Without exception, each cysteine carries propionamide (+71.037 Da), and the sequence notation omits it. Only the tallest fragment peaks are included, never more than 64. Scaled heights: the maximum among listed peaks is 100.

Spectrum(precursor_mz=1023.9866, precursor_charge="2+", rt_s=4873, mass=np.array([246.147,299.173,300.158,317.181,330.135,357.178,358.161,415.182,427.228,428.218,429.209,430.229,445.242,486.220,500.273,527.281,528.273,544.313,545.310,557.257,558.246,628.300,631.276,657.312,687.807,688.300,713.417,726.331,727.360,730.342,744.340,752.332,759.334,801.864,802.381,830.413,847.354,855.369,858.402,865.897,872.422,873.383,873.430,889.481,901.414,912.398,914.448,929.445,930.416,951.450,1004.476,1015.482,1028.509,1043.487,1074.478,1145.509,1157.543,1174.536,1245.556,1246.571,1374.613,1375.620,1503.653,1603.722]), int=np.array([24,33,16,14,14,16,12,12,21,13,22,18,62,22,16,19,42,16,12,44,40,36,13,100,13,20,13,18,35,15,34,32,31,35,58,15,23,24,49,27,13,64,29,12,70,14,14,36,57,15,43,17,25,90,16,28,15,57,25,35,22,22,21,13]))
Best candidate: VAEDLESEGLMAEEVQAVQ (0.99)
Modifications: none; Chemical formula: C85H139N21O35S; Theoretical neutral mass: 2045.9463 Da; Precursor mass error: +6.0 ppm; Share of listed intensity explained: 57%; Backbone bonds with an ion: 15 of 18; Protein: Spectrin alpha chain, non-erythrocytic 1 (SPTAN1, Q13813); Species: Homo sapiens; Measured neutral mass: 2045.959 Da; Termini: one end was not made by the enzyme; Order not shown by the fragments: V1-E3, V18-Q19
Matched peaks: 246.147 y_2+ +VQ, 317.181 y_3+ +A, 445.242 y_4+ +Q, 544.313 y_5+ +V, 802.381 y_7+ +EE, 873.430 y_8+ +A, 1004.476 y_9+ +M, 300.158 b_3+ +VAE, 415.182 b_4+ +D, 528.273 b_5+ +L, 657.312 b_6+ +E, 744.340 b_7+ +S, 873.383 b_8+ +E, 930.416 b_9+ +G, 1043.487 b_10+ +L, 1174.536 b_11+ +M, 1245.556 b_12+ +A, 1374.613 b_13+ +E, 1503.653 b_14+ +E, 299.173 y_3-H2O+, 427.228 y_4-H2O+, 428.218 y_4-NH3+, 527.281 y_5-NH3+, 1157.543 y_11-NH3+, 726.331 b_7-H2O+, 855.369 b_8-H2O+, 912.398 b_9-H2O+, 500.273 a_5+, 1015.482 precursor-NH3++, 357.178 internal EVQ, 358.161 internal EDL, 486.220 internal EEVQ, 1375.620 b_13+ isotope

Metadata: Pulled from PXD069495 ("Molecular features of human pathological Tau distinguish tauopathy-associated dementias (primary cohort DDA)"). The origin of the sample is Homo sapiens. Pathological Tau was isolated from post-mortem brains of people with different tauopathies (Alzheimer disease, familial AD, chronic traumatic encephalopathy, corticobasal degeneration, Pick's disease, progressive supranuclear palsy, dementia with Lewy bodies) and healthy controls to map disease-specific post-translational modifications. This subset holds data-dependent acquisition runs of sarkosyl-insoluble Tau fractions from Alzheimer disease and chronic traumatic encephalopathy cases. Conditions of this sample: material: cerebral cortex; clinical group: Alzheimer disease; extract: sarkosyl-insoluble fraction. For digestion, trypsin was used. Instrument of acquisition: timsTOF Pro.